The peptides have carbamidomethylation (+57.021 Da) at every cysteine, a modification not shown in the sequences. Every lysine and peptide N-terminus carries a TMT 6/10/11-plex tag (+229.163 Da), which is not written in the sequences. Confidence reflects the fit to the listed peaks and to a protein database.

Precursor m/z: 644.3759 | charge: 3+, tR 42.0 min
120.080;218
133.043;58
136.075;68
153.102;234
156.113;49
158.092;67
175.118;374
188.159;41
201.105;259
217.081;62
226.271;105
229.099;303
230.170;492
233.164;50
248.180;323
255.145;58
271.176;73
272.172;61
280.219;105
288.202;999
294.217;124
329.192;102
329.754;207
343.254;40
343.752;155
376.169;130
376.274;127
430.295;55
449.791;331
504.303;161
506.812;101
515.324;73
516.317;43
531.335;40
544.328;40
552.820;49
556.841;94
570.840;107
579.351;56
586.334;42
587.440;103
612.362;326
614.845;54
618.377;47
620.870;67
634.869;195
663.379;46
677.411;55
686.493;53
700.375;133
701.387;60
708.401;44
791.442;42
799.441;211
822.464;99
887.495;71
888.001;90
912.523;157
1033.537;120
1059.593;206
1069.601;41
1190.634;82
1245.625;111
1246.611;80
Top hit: KVPDNQQFLDLR [99%]
Modified residues: only the fixed ones
Molecular formula: C81[13C]8H145N21[15N]2O24
Mass error: +0.9 ppm
Share of listed intensity explained: 44%
Backbone bonds with an ion: 9 of 11
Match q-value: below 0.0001
Source protein: GTP-binding protein 2 (GTPBP2, Q9BX10)
Species: Homo sapiens
Assignments: 120.080 [imm F], 158.092 [y1-NH3], 175.118 [y1], 230.170 [cleaved tag], 271.176 [y2-NH3], 288.202 [y2], 294.217 [b1++], 343.752 [b2++], 449.791 [b4++], 506.812 [b5++], 516.317 [y4], 570.840 [b6++], 634.869 [b7++], 663.379 [y5], 686.493 [b2], 708.401 [b8++], 791.442 [y6], 822.464 [b10++], 1033.537 [y8], 1245.625 [y10]

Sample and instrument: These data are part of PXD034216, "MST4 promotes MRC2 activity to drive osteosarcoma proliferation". Sampled organism(s): Homo sapiens. Sample conditions: strain: SaOS-2; material: osteosarcoma cells; tmt mix: MST4 overexpression and empty vector control, three replicates each. For digestion, trypsin was used. Instrument: Orbitrap Fusion (fragmentation by HCD).